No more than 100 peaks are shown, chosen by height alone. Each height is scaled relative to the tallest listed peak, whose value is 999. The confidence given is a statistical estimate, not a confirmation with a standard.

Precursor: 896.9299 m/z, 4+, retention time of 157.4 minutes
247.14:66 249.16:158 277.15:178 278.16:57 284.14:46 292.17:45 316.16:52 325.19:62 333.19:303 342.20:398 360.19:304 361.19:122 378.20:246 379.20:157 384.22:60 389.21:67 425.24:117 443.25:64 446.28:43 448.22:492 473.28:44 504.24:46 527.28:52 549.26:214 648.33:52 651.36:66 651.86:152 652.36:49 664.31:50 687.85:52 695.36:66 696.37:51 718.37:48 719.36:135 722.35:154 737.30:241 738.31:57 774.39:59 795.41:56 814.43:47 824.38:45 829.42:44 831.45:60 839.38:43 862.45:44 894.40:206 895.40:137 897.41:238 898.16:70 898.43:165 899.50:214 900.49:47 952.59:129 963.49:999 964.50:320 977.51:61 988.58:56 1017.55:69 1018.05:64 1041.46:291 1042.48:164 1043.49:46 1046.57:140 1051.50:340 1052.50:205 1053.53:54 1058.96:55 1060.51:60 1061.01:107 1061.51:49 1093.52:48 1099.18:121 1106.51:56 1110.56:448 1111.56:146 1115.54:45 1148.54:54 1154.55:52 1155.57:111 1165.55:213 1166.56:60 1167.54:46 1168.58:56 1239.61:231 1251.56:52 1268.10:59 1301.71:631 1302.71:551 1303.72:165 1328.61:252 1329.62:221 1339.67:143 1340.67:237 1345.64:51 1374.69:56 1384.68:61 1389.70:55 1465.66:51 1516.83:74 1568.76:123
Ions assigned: y2 +WK = 333.19, y3 +L = 446.28, y8 = 1051.50, y9 +N = 1165.55, y10 +Y = 1328.61, y11 +H = 1465.66, b2 +KY = 292.17, b6 = 737.30, b12 = 1374.69, b12(2+) = 687.85, b14(2+) +PW = 829.42, b17(2+) +FWE = 1060.51, y2-17 = 316.16, y9-17 = 1148.54, b6 13C = 738.31, y8 13C = 1052.50, b17(2+) 13C = 1061.01, b17(2+) 13C2 = 1061.51, y9 13C = 1166.56, y10 13C = 1329.62
Proposed peptide: KYSNEDTRPVALPWFWEHYNPEEYSLWK (0.90)
Modifications: none | Chemical formula: C170H230N40O47 | Error: +1.9 ppm | Explained intensity: 18% | Cleavages seen: 10 of 27 | Neutral mass: 3583.690 Da | Order taken from the database: K1-Y2, S3-D6, T7-L12, P13-W14, F15-E17, P21-S25, W27-K28

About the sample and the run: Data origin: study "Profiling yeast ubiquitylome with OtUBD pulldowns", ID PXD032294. The sample comes from Saccharomyces cerevisiae. Yeast grown in YPD to mid-log phase and lysed by cryogrinding with NEM. Lysate was native or urea-denatured, then pulled down with OtUBD or control resin and eluted with glycine pH 2.5. Proteins were MMTS-alkylated, trypsin-digested and analysed by LC-MS/MS on a Q Exactive. Recorded for this sample: material: whole cell lysate, affinity pulldown eluate; medium: YPD; time: mid-exponential phase. The proteins were cleaved with trypsin. Which instrument? Q Exactive.